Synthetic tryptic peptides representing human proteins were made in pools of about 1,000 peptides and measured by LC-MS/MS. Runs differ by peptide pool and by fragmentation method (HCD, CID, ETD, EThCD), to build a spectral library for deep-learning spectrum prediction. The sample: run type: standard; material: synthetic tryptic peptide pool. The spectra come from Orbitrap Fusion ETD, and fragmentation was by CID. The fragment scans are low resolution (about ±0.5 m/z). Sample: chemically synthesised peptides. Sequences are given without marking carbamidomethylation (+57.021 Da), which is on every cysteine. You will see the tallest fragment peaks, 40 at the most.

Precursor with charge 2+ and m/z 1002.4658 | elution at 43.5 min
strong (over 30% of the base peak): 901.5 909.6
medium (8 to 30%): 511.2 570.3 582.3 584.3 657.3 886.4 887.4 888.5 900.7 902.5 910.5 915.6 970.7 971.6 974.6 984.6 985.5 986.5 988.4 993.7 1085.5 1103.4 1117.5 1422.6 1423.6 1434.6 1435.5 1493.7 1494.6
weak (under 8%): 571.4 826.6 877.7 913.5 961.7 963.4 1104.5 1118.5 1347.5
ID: GEPAGVAGTM[Oxidation]ESPFSPGLFH - fairly high
Modified residues: oxidation on M10
Molecular formula: C89H130N22O29S
Theoretical neutral mass: 2002.9095 Da
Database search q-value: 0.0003
Marked peaks: 511.2 is b6, 570.3 is y5, 571.4 is y5 isotope, 582.3 is b7, 657.3 is y6, 887.4 is b10, 888.5 is b10 isotope, 901.5 is y8, 902.5 is y8 isotope, 909.6 is y18++, 988.4 is y9, 993.7 is parent-H2O++, 1085.5 is b12-H2O, 1103.4 is b12, 1104.5 is b12 isotope, 1117.5 is y10, 1118.5 is y10 isotope, 1347.5 is b14, 1422.6 is y13, 1423.6 is y13 isotope, 1434.6 is b15, 1435.5 is b15 isotope, 1493.7 is y14, 1494.6 is y14 isotope